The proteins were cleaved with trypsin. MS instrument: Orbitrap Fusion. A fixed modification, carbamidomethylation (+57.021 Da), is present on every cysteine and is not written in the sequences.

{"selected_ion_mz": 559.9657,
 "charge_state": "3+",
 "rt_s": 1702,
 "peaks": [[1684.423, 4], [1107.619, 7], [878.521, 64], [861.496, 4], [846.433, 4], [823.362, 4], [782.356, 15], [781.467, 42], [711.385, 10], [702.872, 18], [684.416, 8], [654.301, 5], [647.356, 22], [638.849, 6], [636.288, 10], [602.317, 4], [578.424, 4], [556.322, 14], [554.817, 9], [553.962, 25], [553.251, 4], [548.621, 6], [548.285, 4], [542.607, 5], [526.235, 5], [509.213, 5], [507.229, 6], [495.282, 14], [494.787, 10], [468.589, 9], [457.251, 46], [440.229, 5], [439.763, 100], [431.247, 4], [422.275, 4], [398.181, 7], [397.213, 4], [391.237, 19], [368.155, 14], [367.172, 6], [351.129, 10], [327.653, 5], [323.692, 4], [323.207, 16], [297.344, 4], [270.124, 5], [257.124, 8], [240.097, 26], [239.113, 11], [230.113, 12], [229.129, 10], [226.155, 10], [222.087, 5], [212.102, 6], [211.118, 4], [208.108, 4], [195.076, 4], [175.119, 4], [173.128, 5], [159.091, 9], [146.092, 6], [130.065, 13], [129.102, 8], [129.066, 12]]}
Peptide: QQQWTQPPKVPQGR - 99%
Modifications: none
Molecular formula: C74H116N24O21
Monoisotopic mass: 1676.8747 Da
Matched intensity: 75%
Backbone bonds with an ion: 9 of 13
Measured neutral mass: 1676.875 Da
Residues whose order the peaks leave open: T5-Q6, P11-G13
Peak annotations:
y1: 175.119
y4: 457.251
y4++: 229.129
y5: 556.322
y6: 684.416
y7: 781.467
y7++: 391.237
y8: 878.521
y8++: 439.763
y10: 1107.619
y11++: 647.356
y12++: 711.385
b2: 257.124
y4-NH3: 440.229
y8-NH3: 861.496
y8-NH3++: 431.247
y9-NH3++: 495.282
y12-NH3++: 702.872
b2-H2O: 239.113
b2-NH3: 240.097
b3-H2O: 367.172
b3-NH3: 368.155
b4-H2O: 553.251
b5-H2O: 654.301
b6-H2O: 782.356
b10-H2O++: 602.317
precursor-H2O+++: 553.962
int(TQ-H2O): 212.102
int(PK): 226.155
int(TQ): 230.113
int(PPK): 323.207
int(PPKV): 422.275
immonium W: 159.091